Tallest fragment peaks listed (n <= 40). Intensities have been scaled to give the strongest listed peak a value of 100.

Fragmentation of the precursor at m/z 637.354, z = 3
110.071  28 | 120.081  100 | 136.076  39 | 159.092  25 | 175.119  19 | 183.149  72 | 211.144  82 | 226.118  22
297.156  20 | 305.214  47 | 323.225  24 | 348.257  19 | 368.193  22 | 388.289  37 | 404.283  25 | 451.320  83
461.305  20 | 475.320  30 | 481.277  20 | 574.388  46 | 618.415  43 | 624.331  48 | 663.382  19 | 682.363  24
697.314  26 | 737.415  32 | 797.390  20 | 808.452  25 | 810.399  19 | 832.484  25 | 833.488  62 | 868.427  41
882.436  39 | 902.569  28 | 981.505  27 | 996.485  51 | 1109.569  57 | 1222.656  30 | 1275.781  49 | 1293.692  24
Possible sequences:
* [TMTpro]-GLVSGNVVALFMENR, probability 0.90
Mods: a TMTpro tag on the N-terminus; Chemical formula: C78[13C]7H141N21[15N]2O24S; Calculated monoisotopic mass: 1909.0416 Da; Source protein: Arachidonate--CoA ligase (Slc27a4, A6JTS4); Organism: Rattus norvegicus
Ions assigned:
110.071  28 unknown | 120.081  100 immonium F | 136.076  39 unknown | 159.092  25 unknown | 175.119  19 y1 | 183.149  72 unknown | 211.144  82 unknown | 226.118  22 unknown
297.156  20 unknown | 305.214  47 whole tag | 323.225  24 unknown | 348.257  19 unknown | 368.193  22 unknown | 388.289  37 unknown | 404.283  25 unknown | 451.320  83 unknown
461.305  20 unknown | 475.320  30 b2 | 481.277  20 unknown | 574.388  46 b3 | 618.415  43 unknown | 624.331  48 unknown | 663.382  19 unknown | 682.363  24 unknown
697.314  26 unknown | 737.415  32 unknown | 797.390  20 unknown | 808.452  25 unknown | 810.399  19 unknown | 832.484  25 b6 | 833.488  62 unknown | 868.427  41 unknown
882.436  39 unknown | 902.569  28 unknown | 981.505  27 unknown | 996.485  51 unknown | 1109.569  57 unknown | 1222.656  30 unknown | 1275.781  49 unknown | 1293.692  24 unknown

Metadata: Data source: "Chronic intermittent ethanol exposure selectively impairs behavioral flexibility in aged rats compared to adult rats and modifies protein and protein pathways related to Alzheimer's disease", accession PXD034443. The sample was obtained from Rattus norvegicus. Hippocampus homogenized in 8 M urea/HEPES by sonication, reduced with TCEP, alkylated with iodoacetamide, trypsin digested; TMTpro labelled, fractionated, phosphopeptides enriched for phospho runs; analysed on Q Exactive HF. Sample details: material: hippocampus; time: young adult (8 weeks old at start); tmt mix: ethanol gavage and water gavage rats; fraction: 17. Digestion of the proteins employed trypsin. The peptides were measured on Q Exactive HF.